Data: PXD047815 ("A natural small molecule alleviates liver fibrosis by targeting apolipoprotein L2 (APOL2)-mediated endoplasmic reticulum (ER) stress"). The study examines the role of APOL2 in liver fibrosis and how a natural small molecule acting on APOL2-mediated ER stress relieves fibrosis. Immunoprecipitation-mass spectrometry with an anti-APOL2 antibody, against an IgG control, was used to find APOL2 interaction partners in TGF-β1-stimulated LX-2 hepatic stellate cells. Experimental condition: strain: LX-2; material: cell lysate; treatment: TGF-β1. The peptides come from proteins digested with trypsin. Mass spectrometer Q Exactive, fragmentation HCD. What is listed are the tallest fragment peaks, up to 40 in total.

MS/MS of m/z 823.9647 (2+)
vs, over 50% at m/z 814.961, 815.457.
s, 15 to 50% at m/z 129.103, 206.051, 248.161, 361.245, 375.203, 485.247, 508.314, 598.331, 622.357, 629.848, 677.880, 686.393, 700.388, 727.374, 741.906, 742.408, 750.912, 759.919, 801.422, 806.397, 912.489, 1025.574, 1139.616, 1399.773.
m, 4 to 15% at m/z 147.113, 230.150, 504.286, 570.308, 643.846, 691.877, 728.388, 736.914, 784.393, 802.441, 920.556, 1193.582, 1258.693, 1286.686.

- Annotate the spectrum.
  prec-NH3++ 815.457
prec-H2O++ 814.961
b6 727.374
y2 248.161
b8 912.489
y3 361.245
b12++ 700.388
b13++ 750.912
b5 598.331
b4 485.247
b12 1399.773
y4 508.314
b9 1025.574
b13-H2O++ 741.906
y1-H2O 129.103
b10 1139.616
y5 622.357
LNF internal 375.203
b11 1286.686
b7 784.393
b12-NH3++ 691.877
y8 920.556
y1 147.113
y13-H2O++ 736.914
b11++ 643.846
b10++ 570.308
b9-H2O++ 504.286
y2-H2O 230.150
a11 1258.693

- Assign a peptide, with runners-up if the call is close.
  RAQELEGKLNFLTK
Match confidence: secure
Next best: n/a

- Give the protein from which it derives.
  Apolipoprotein L2 (APOL2, Q9BQE5), residues 313 to 326.

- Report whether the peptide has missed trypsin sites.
  The peptide has 2, after R1 and K8.